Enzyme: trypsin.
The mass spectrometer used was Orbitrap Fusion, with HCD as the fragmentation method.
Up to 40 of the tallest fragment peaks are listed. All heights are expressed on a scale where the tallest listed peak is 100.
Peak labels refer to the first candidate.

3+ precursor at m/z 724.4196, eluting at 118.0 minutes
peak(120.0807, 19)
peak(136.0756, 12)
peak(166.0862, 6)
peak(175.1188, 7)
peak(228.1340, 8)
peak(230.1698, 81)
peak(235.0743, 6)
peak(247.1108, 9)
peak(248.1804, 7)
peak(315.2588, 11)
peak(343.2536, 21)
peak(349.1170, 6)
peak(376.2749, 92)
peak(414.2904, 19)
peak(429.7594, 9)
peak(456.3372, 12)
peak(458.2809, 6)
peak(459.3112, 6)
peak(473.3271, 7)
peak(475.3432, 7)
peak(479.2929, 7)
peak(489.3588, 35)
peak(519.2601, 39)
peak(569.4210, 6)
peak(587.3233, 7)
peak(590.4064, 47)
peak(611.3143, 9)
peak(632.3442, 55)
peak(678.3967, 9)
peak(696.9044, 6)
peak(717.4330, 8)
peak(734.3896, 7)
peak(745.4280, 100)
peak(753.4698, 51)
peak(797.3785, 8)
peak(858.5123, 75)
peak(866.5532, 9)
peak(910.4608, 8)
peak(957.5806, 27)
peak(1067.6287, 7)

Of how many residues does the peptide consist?
15 residues long.

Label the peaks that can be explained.
  376.27 y1
  489.36 y2
  590.41 y3
  753.47 y4
  866.55 y5
  1067.63 y7
  519.26 b3
  632.34 b4
  745.43 b5
  858.51 b6
  957.58 b7
  717.43 a5
  228.13 internal NL
  235.07 internal M[+15.9949]S
  247.11 internal VM[+15.9949]
  349.12 internal M[+15.9949]SN
  136.08 immonium Y
  230.17 whole tag

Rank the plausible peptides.
#1 [+229.1629]-SSDLLLVM[+15.9949]SNLYTLK[+229.1629], 99%

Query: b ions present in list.
b3, b4, b5, b6 and b7.

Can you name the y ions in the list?
y1, y2, y3, y4, y5 and y7.

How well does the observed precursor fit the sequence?
The computed m/z is 724.4181; the error is therefore +2.1 ppm.